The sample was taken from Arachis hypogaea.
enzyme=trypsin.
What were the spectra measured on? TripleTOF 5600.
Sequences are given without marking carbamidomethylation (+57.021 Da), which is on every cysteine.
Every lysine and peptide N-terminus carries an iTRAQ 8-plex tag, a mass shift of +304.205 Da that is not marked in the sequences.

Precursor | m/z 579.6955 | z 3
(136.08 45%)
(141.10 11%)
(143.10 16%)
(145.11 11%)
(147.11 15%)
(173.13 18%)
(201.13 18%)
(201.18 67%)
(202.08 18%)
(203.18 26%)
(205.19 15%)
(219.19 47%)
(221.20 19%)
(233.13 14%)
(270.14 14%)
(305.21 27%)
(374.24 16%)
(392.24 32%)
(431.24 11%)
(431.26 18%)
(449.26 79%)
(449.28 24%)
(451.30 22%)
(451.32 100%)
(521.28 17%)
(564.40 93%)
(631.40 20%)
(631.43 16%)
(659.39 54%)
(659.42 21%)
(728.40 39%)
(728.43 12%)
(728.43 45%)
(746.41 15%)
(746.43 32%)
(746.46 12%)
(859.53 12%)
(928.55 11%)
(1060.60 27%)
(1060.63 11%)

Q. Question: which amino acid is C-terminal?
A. K (lysine).

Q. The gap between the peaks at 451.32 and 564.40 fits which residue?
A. Peak-to-peak difference 113.08; matches leucine or isoleucine (L/I), residue mass 113.08.

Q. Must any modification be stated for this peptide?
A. No.

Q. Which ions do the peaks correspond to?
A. 451.32 y1 +K, 564.40 y2 +I, 449.28 y10+++, 392.24 b1 +S, 449.26 b2 +G, 659.39 b4 +PI, 746.43 b5 +S, 859.53 b6 +I, 1060.60 b8 +SN, 431.26 b2-H2O, 728.43 b5-H2O, 928.55 b7-H2O, 631.40 a4, 202.08 SN internal, 305.21 cleaved tag

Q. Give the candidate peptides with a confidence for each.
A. SGPISISNIIK, probability 99%